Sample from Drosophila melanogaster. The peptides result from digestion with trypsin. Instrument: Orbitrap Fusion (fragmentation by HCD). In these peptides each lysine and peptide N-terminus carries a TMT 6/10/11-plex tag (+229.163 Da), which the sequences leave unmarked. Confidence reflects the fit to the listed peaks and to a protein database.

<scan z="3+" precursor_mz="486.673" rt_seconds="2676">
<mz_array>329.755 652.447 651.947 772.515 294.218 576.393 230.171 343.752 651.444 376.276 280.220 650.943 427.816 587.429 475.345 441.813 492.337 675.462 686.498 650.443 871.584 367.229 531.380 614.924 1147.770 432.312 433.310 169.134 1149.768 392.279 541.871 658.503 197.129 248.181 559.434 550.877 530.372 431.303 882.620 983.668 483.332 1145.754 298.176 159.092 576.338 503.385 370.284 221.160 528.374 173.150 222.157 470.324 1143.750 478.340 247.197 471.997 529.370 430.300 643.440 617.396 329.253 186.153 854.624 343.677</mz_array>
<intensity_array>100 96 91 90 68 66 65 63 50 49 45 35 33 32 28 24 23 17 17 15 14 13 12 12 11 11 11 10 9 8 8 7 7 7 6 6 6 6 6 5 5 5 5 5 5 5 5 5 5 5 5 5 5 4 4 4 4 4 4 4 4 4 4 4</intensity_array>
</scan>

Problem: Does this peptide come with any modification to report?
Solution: No modification to report.

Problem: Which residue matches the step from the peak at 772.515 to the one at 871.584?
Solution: The spacing of 99.069 matches valine (V), whose residue mass is 99.068.

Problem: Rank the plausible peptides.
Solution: KVPVTVK (very strong)

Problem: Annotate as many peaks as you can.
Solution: 169.134 [int(VP-CO)]; 197.129 [int(VP)]; 230.171 [cleaved tag]; 294.218 [b1^2+]; 298.176 [int(PVT)]; 343.752 [b2^2+]; 376.276 [y1]; 392.279 [b3^2+]; 441.813 [b4^2+]; 475.345 [y2]; 483.332 [b5-H2O^2+]; 492.337 [b5^2+]; 541.871 [b6^2+]; 559.434 [a1]; 576.393 [y3]; 587.429 [b1]; 658.503 [a2]; 675.462 [y4]; 686.498 [b2]; 772.515 [y5]; 854.624 [a4]; 871.584 [y6]; 882.620 [b4]; 983.668 [b5]

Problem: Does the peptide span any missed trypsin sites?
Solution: The number of missed sites is 1: after K1.

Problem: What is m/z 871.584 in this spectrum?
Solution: That peak, m/z 871.584, is y6: the last 6 residues (VPVTVK), charge 1+.

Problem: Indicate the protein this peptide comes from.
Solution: HL02234p (Vajk3, Q9V3Z9), residues 159 to 165.